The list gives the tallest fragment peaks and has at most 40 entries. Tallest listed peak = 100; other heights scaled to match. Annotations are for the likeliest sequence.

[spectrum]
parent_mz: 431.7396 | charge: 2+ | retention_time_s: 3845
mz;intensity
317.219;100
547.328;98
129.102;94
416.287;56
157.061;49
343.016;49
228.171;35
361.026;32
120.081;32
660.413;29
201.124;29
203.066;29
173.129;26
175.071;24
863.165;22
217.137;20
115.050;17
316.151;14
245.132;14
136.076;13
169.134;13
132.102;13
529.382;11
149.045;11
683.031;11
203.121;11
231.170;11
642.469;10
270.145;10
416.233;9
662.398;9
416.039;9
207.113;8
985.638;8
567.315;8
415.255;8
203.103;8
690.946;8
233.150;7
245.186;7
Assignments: y1 +L at 132.10; y3 +KG at 317.22; y4 +V at 416.29; y5 +M at 547.33; y6 +I at 660.41; b2 +SD at 203.07; b3 +I at 316.15; a2 at 175.07; int(MVKG) at 416.23
Candidate sequences:
#1 SDIMVKGL (confidence 99%)
PTMs: none
Error: +1.9 ppm
Share of listed intensity explained: 38%
Backbone bonds with an ion: 5 of 7
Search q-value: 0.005
Organism: Homo sapiens
Order not fixed by the main ion series: S1-D2, K6-G7

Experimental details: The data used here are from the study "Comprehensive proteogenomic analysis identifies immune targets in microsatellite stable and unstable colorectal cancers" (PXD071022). Sampled organism(s): Homo sapiens. Recorded for this sample: material: primary tumor tissue (large intestine); clinical group: colorectal adenocarcinoma; extract: HLA class I peptides (W6/32 immunoprecipitation). Measurement was carried out with no protease digestion. MS used: Orbitrap Ascend.